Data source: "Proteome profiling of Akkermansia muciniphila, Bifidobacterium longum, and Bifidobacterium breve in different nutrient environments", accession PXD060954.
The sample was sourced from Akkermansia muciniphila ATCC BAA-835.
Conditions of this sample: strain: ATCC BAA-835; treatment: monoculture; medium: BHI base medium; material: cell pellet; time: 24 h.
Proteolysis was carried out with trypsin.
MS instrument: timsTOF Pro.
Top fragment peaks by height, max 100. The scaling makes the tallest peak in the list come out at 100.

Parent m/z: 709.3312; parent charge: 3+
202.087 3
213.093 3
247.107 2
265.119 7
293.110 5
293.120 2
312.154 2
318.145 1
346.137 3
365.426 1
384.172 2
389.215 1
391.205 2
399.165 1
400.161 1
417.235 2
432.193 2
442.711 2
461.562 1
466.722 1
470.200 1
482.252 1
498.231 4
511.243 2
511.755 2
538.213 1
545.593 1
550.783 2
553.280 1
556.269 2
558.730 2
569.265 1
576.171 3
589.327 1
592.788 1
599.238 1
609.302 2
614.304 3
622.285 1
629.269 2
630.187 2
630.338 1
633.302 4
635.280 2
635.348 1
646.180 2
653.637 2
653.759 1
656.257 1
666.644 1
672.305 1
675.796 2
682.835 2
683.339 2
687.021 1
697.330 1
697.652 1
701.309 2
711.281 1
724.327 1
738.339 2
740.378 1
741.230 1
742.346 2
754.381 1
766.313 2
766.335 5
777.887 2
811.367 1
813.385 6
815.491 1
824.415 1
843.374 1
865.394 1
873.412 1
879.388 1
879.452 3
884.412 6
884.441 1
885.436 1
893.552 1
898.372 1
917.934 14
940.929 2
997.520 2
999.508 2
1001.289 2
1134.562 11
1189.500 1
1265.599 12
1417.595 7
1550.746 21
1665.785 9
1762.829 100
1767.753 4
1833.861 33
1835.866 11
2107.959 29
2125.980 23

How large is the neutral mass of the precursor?
Take the m/z, subtract 1.00728, multiply what remains by 3, and you get 2124.972 Da.

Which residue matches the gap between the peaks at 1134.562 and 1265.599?
Observed difference: 131.037. Matching residue: methionine (M). Residue mass: 131.040.

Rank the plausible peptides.
EYAPDWVMHLAAESHVDR - confident

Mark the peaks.
389.215 → y3
742.346 → y6
813.385 → y7
884.412 → y8
442.711 → y8++
1134.562 → y10
1265.599 → y11
633.302 → y11++
682.835 → y12++
1550.746 → y13
1665.785 → y14
1762.829 → y15
1833.861 → y16
293.110 → b2
724.327 → y6-H2O
873.412 → y15-NH3++
346.137 → b3-H2O
843.374 → b7-H2O
265.119 → a2
399.165 → int. PDW
470.200 → int. APDW
498.231 → int. PDWV
629.269 → int. PDWVM
766.335 → int. PDWVMH
683.339 → y12++ isotope

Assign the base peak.
The peak at m/z 1762.829 is the ion y15, which here means the last 15 residues (PDWVMHLAAESHVDR), charge 1+.

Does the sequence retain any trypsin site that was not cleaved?
Missed cleavages: none.

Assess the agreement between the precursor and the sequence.
Taking 709.3302 as the calculated m/z, the error equals +1.4 ppm.

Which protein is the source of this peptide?
dTDP-glucose 4,6-dehydratase (Amuc_0209, B2UMA4), residues 70 to 87.